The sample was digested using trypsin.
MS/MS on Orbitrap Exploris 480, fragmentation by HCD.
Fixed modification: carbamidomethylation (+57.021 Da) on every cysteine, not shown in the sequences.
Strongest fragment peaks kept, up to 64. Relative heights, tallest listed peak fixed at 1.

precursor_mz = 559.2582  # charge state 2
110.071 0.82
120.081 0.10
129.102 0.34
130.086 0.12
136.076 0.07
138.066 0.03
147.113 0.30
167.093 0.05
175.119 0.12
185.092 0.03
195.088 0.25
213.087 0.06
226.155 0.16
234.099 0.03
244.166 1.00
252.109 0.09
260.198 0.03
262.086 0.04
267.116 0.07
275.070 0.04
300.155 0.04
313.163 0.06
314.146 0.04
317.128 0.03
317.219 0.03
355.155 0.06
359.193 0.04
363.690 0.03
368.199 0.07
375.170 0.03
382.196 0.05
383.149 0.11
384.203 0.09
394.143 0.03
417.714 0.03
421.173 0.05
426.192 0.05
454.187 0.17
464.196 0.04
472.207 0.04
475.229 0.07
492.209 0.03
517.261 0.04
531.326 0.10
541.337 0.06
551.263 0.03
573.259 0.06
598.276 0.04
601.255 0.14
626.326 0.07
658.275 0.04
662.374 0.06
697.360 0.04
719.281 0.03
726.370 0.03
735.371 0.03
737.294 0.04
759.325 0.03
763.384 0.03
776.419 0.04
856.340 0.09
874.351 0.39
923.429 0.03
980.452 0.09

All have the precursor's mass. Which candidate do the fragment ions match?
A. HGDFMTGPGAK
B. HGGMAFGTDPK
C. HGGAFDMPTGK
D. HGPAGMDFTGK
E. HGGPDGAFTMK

Answer: B
Counting the matched b and y ions gives 4 for A, 15 for B, 5 for C, 4 for D and 6 for E.

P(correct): 99%
Fragment ions: 110.071 = immonium H; 120.081 = immonium F; 129.102 = y1-H2O; 130.086 = y1-NH3; 147.113 = y1; 167.093 = a2; 185.092 = internal DP-CO; 195.088 = b2; 213.087 = internal DP; 226.155 = y2-H2O; 234.099 = b3-H2O; 244.166 = y2; 252.109 = b3; 317.128 = internal GGMA; 355.155 = a4; 359.193 = y3; 383.149 = b4; 421.173 = internal FGTD; 426.192 = a5; 454.187 = b5; 517.261 = y5; 573.259 = a6; 601.255 = b6; 658.275 = b7; 735.371 = y7; 759.325 = b8; 856.340 = b9-H2O; 874.351 = b9; 923.429 = y9; 980.452 = y10